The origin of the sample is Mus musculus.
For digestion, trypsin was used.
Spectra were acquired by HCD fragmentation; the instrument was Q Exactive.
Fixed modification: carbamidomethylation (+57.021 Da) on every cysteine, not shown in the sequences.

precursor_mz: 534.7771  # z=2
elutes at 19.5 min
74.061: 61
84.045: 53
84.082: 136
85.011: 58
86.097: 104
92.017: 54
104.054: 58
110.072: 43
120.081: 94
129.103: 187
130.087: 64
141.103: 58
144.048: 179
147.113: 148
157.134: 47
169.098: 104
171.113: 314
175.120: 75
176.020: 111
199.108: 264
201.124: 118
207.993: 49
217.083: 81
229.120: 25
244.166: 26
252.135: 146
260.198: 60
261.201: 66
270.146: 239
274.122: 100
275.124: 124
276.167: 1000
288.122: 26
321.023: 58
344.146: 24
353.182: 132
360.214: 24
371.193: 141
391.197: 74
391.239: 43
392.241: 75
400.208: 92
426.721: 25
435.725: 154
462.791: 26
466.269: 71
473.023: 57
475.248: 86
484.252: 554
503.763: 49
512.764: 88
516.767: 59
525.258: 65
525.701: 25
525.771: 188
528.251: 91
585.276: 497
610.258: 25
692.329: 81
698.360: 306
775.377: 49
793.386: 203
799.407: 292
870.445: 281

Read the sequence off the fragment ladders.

Precursor m/z = 534.7771, charge = 2+, neutral mass = 1067.540 Da.

We read the y series from the C-terminus, starting from water plus a proton (19.018):
y1 175.120: +156.102 = R
y2 276.167: +101.047 = T
y3 391.197: +115.030 = possibly D
y4 528.251: +137.054 = H
y5 585.276: +57.025 = G
y6 698.360: +113.084 = L/I
y7 799.407: +101.047 = T
y8 870.445: +71.038 = A
Subtract the last y ion from the whole peptide (MH+): 198.10 = a gap, perhaps P + T

b ladder, read from the N-terminal end, beginning with a proton (1.007):
b2 199.108: +198.101 = a gap, perhaps P + T
b3 270.146: +71.038 = A
b4 371.193: +101.047 = T
b? 793.386: +422.193 = a stretch of undetermined residues
MH+ minus water minus the last b ion: 257.15 = a gap, perhaps E + K, or R + T

Sequence with mass gaps: [198.101]ATLGH[115.030]TR. Any L could be I.

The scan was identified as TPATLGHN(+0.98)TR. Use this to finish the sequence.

Gap 198.101 -> TP (198.100)
Gap 115.030 -> N(+0.98) (115.027)
The whole peptide comes to 1067.536 Da, against 1067.540 measured.

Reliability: secure
Matched peaks:
m/z 175.120: y1 +R
m/z 276.167: y2 +T
m/z 391.197: y3 +N(+0.98)
m/z 528.251: y4 +H
m/z 585.276: y5 +G
m/z 698.360: y6 +L
m/z 799.407: y7 +T
m/z 400.208: y7^2
m/z 870.445: y8 +A
m/z 435.725: y8^2
m/z 484.252: y9^2 +P
m/z 199.108: b2 +TP
m/z 270.146: b3 +A
m/z 371.193: b4 +T
m/z 793.386: b8
m/z 426.721: y8-H2O^2
m/z 475.248: y9-H2O^2
m/z 252.135: b3-H2O
m/z 353.182: b4-H2O
m/z 466.269: b5-H2O
m/z 775.377: b8-H2O
m/z 74.061: a1
m/z 171.113: a2
m/z 525.771: prec-H2O^2
m/z 141.103: int. PA-CO
m/z 169.098: int. PA
m/z 217.083: int. N(+0.98)T
m/z 86.097: imm(L/I)
m/z 110.072: imm(H)